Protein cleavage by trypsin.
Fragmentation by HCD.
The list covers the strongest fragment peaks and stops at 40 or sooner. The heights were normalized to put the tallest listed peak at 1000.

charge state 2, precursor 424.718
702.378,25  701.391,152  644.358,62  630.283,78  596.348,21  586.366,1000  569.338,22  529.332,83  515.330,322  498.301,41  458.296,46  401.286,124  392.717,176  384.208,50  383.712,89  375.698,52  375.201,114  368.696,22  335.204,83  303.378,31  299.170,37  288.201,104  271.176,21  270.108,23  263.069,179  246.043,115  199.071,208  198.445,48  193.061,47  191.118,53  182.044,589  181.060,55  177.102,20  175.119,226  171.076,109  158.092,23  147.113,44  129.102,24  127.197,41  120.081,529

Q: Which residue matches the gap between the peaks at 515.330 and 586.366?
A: That is a gap of 71.036, so it matches alanine (A) (residue mass 71.037).

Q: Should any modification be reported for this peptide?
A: Yes, as follows: oxidation on M2.

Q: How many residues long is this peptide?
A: It has 7 residues.

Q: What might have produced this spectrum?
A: DM[+15.9949]ANLLR - 99%

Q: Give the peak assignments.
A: 586.366 -> y5+; 515.330 -> y4+; 175.119 -> y1+; 199.071 -> b2-CH4SO+; 263.069 -> b2+; 392.717 -> precursor-CH4SO++; 401.286 -> y3+; 288.201 -> y2+; 498.301 -> y4-NH3+; 299.170 -> int(ANL); 158.092 -> y1-NH3+; 270.108 -> b3-CH4SO+; 569.338 -> y5-NH3+; 271.176 -> y2-NH3+

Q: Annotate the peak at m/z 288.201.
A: m/z 288.201 is identified as y2+, representing the last 2 residues (LR), charge 1+.

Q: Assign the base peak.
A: m/z 586.366 represents y5+, namely the last 5 residues (ANLLR), charge 1+.

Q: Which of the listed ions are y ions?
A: y1, y2, y3, y4 and y5.